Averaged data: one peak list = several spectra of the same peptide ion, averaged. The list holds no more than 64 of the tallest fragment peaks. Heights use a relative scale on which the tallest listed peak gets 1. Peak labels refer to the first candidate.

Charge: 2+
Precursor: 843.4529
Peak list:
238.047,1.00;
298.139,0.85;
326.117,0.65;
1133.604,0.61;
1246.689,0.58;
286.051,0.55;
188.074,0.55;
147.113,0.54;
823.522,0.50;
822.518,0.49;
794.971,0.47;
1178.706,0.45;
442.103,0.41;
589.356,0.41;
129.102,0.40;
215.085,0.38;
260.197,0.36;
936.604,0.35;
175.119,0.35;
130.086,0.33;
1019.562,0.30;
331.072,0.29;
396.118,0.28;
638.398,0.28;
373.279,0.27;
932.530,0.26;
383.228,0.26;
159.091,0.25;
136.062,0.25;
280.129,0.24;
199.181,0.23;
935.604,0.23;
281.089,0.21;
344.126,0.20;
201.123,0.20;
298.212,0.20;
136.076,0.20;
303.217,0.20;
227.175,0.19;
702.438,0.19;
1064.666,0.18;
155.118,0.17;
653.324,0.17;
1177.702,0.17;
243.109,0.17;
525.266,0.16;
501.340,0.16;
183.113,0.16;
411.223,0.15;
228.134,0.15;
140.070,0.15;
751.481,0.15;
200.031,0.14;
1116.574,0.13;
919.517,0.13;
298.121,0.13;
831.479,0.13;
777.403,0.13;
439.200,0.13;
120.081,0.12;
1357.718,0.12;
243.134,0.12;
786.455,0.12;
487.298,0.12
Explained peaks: 147.113 y1, 260.197 y2, 373.279 y3, 501.340 y4, 638.398 y5, 751.481 y6, 822.518 y7, 935.604 y8, 1177.702 y10, 589.356 y10^2, 281.089 b2, 396.118 b3, 129.102 y1-18, 130.086 y1-17, 183.113 b2-98, 298.139 b3-98, 411.223 b4-98, 525.266 b5-98, 653.324 b6-98, 298.212 int IAL, 823.522 y7 isotope
Putative peptide: S(ph)LDINQIALHQLIK 99%
Modifications: phosphorylation on S1
Chemical formula: C72H125N20O24P
Monoisotopic mass: 1684.8913 Da
Species: Escherichia coli

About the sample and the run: The sample analysed here came from Escherichia coli. MS2 fragmentation method: HCD.